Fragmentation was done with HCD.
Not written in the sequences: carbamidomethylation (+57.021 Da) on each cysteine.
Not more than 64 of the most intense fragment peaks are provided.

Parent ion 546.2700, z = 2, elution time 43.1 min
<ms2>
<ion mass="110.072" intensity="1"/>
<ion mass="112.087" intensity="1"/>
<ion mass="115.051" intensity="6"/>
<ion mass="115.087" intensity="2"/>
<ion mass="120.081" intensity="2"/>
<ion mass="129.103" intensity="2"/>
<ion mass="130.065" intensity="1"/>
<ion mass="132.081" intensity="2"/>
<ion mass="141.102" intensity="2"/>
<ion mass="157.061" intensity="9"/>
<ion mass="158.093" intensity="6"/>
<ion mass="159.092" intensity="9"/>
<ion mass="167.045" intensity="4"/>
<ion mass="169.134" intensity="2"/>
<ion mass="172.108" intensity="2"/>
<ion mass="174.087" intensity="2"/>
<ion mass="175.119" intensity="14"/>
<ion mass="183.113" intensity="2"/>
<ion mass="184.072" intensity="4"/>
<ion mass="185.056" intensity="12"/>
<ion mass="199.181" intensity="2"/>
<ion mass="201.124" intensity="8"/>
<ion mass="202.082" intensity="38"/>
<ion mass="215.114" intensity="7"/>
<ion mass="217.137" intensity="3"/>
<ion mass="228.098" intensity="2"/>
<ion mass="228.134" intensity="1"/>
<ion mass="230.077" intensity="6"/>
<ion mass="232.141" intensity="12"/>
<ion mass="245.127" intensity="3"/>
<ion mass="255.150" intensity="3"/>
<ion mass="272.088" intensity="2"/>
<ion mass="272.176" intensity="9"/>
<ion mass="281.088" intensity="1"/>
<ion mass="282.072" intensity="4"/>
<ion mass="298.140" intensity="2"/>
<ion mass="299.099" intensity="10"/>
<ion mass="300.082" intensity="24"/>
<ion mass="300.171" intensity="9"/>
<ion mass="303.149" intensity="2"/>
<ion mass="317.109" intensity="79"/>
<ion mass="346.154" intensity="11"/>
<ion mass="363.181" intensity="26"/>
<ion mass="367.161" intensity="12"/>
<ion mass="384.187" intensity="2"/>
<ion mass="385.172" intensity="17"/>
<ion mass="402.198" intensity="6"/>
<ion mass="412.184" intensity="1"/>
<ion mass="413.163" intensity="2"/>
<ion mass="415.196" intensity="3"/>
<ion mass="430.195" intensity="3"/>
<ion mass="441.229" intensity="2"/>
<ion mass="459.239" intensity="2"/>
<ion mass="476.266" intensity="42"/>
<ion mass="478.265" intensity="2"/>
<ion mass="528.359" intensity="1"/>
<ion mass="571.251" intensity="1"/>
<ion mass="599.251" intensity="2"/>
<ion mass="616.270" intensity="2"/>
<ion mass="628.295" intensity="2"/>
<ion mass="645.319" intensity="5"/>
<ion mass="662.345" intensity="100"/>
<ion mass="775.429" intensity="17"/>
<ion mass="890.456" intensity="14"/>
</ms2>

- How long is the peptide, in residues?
  Its length is 9 residues.

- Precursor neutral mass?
  M = (m/z − 1.00728) × 2 = 1090.525 Da.

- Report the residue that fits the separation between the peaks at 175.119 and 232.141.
  The gap amounts to 57.022; the matching residue is glycine (G) at residue mass 57.021.

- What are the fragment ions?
  175.119 y1; 232.141 y2; 363.181 y3; 476.266 y4; 662.345 y5; 775.429 y6; 890.456 y7; 202.082 b2; 317.109 b3; 430.195 b4; 616.270 b5; 158.093 y1-NH3; 215.114 y2-NH3; 346.154 y3-NH3; 459.239 y4-NH3; 645.319 y5-NH3; 184.072 b2-H2O; 185.056 b2-NH3; 299.099 b3-H2O; 300.082 b3-NH3; 412.184 b4-H2O; 413.163 b4-NH3; 599.251 b5-NH3; 174.087 a2; 402.198 a4; 230.077 ND internal; 272.176 IW-CO internal; 300.171 IW internal; 415.196 DIW internal; 112.087 imm R-NH3; 159.092 imm W

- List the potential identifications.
    SNDIWIMGR (prob. 99%)

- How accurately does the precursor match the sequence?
  Since the calculated m/z is 546.2688, the error works out to +2.3 ppm.